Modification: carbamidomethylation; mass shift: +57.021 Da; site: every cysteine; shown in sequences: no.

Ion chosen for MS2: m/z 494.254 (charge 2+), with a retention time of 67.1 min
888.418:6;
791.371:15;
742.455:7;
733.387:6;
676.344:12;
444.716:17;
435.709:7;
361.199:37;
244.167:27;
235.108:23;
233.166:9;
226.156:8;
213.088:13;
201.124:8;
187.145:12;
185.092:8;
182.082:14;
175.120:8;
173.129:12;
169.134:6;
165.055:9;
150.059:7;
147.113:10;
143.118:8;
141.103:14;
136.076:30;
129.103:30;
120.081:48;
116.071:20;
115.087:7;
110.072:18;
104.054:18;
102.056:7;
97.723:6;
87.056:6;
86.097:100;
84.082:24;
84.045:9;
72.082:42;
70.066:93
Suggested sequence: VPDTVDWR (confidence 99%)
Modified residues: none | Formula: C44H66N12O14 | Intensity explained: 32% | Bonds covered: 5 of 7 | Organism: Nematostella vectensis | Order not fixed by the main ion series: T4-D6
Marked peaks:
70.066 → imm P
72.082 → imm V
169.134 → a2
175.120 → y1
361.199 → y2
435.709 → y7-H2O++
444.716 → y7++
676.344 → y5
791.371 → y6
888.418 → y7

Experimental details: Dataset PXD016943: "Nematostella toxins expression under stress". This sample is of Nematostella vectensis origin. The protease here was trypsin. MS instrument: Q Exactive | fragmentation: HCD.